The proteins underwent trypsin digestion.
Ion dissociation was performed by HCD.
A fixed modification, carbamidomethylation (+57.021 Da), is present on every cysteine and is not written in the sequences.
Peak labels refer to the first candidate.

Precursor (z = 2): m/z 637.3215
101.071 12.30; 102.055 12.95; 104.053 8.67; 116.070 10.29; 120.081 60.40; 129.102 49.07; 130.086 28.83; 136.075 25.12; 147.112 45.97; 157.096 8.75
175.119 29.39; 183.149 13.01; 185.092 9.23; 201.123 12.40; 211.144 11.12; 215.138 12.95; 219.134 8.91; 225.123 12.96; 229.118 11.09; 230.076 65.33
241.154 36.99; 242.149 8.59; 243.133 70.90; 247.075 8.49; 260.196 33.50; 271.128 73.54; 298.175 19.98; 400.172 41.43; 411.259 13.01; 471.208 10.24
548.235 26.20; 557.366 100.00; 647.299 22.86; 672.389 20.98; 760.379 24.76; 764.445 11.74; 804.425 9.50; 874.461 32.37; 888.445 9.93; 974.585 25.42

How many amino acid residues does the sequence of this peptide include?
The peptide is 11 residues long.

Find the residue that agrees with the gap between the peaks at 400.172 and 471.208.
Difference 71.036, in line with alanine (A) (residue mass 71.037).

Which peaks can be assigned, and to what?
y1 +K at 147.112 | y2 +L at 260.196 | y5 +PSI at 557.366 | y6 +D at 672.389 | y8 +AM at 874.461 | b2 +(+42.01)-DI at 271.128 | b3 +E at 400.172 | b4 +A at 471.208 | y1-H2O at 129.102 | y1-NH3 at 130.086 | a2 at 243.133 | PS-CO internal at 157.096 | PS internal at 185.092 | SI internal at 201.123 | MD internal at 247.075 | PSI internal at 298.175 | PSIL internal at 411.259 | E immonium at 102.055 | M immonium at 104.053

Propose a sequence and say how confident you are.
1. (+42.01)-DIEAMDPSILK [99%]

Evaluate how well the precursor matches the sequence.
m/z calculated: 637.3209. Resulting error: +1.0 ppm.